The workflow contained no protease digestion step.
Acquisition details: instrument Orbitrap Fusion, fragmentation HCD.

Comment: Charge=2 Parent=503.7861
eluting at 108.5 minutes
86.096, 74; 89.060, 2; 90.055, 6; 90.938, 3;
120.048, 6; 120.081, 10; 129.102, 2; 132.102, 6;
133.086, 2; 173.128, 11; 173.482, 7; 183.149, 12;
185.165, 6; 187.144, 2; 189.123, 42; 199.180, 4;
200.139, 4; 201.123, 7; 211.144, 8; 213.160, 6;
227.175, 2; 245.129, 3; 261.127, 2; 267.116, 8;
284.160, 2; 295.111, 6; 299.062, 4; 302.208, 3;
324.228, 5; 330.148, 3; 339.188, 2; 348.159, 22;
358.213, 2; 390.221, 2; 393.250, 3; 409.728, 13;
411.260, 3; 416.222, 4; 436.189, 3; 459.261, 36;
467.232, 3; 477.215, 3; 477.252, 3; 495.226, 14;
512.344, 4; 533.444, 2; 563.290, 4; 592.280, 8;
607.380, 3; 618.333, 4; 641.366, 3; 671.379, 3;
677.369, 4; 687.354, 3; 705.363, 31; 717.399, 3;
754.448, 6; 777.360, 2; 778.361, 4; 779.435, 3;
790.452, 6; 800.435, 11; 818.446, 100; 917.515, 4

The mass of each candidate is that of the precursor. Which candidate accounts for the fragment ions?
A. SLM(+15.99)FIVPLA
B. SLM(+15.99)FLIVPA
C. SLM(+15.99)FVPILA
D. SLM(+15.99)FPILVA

Option: D; peptide: SLM(+15.99)FPILVA. b and y ions that find a matching peak: 6 for A, 6 for B, 6 for C and 11 for D.

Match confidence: 99%
Matched peaks:
86.096,imm L/I
90.055,y1
120.081,imm F
173.128,a2
183.149,internal PI-CO
185.165,internal LV-CO
189.123,y2
199.180,internal IL-CO
201.123,b2
211.144,internal PI
213.160,internal LV
227.175,internal IL
245.129,internal FP
261.127,internal LM(+15.99)
267.116,internal M(+15.99)F-CO
284.160,b3-CH4SO
295.111,internal M(+15.99)F
302.208,y3
324.228,internal PIL
330.148,b3-H2O
348.159,b3
358.213,internal FPI
467.232,a4
477.215,b4-H2O
495.226,b4
512.344,y5
592.280,b5
641.366,b6-CH4SO
677.369,a6
687.354,b6-H2O
705.363,b6
754.448,b7-CH4SO
790.452,a7
800.435,b7-H2O
818.446,b7
917.515,b8